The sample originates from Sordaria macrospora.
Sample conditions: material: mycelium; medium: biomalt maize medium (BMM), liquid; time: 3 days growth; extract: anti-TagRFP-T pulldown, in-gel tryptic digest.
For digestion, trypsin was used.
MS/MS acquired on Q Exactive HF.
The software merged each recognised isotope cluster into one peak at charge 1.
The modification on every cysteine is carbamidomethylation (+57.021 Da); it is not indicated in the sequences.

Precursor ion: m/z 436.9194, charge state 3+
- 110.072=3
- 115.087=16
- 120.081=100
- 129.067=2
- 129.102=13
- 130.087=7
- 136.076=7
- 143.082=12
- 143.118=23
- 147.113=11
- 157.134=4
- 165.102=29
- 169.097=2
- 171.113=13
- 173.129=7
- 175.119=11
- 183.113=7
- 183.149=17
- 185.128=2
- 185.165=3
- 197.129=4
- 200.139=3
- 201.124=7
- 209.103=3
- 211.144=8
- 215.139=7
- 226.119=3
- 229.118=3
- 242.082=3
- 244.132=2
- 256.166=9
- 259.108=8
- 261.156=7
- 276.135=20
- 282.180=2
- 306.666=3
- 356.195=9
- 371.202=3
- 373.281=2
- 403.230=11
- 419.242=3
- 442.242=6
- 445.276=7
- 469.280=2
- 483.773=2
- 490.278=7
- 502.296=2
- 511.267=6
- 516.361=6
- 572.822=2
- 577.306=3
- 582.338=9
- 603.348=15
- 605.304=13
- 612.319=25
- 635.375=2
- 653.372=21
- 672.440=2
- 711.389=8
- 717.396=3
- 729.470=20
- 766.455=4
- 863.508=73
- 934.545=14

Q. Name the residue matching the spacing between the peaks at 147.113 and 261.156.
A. Delta = 114.043; match: asparagine (N) (residue mass 114.043).

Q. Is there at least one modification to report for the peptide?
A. No, none.

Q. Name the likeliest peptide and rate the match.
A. FQVAPIAHALNK, probability 99%

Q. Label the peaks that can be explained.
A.
| m/z | ion |
|---|---|
| 110.072 | Imm-H |
| 120.081 | Imm-F |
| 129.102 | y1-H2O |
| 130.087 | y1-NH3 |
| 143.118 | VA-CO internal |
| 147.113 | y1 |
| 157.134 | IA-CO internal |
| 169.097 | AP internal |
| 171.113 | VA internal |
| 183.149 | PI-CO internal |
| 185.128 | IA internal |
| 209.103 | AH internal |
| 211.144 | PI internal |
| 244.132 | y2-NH3 |
| 259.108 | b2-NH3 |
| 261.156 | y2 |
| 276.135 | b2 |
| 282.180 | API internal |
| 419.242 | PIAH internal |
| 445.276 | y4 |
| 490.278 | PIAHA internal |
| 582.338 | y5 |
| 653.372 | y6 |
| 766.455 | y7 |
| 863.508 | y8 |
| 934.545 | y9 |

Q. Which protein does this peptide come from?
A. J domain-containing protein (SMACR_02255, A0A8S8ZEA3), residues 336 to 347.

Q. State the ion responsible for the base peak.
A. The ion Imm-F gives the peak at m/z 120.081; it corresponds to the immonium ion of phenylalanine.